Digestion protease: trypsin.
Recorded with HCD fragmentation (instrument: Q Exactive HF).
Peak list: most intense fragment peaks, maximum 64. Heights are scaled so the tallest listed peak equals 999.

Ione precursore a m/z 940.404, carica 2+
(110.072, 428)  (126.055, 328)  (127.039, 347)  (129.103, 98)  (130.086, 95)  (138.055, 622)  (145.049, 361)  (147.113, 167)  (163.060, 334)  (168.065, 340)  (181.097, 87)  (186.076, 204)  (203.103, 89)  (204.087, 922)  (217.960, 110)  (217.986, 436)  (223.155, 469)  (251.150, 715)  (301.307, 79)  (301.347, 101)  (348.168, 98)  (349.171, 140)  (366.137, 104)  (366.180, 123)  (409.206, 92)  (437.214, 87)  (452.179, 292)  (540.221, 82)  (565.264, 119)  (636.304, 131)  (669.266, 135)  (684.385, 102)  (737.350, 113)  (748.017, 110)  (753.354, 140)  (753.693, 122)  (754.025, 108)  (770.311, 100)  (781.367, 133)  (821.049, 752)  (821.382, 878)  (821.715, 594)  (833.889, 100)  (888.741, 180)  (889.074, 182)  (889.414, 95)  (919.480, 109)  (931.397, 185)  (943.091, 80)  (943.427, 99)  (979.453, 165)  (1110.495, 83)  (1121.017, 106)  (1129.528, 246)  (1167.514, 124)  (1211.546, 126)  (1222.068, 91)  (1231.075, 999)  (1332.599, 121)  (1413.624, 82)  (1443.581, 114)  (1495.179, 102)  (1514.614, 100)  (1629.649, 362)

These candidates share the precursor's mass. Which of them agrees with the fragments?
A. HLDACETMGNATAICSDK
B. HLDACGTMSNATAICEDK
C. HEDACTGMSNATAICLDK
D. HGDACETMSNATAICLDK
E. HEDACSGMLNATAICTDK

Best fit: A

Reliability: 99%
Peak annotations:
b2	251.15
a2	223.16
immonium H	110.07
y16	1629.65
y4	452.18
precursor-H2O 2+	931.40
y1	147.11
y10	979.45
y3	349.17
b6	669.27
y6	636.30
y12	1211.55
b3	366.18
y5	565.26
y14	1443.58
y7	737.35
y15	1514.61
b7	770.31
b3-H2O	348.17
y1-H2O	129.10
y1-NH3	130.09
b4	437.21
y11	1110.50
b5	540.22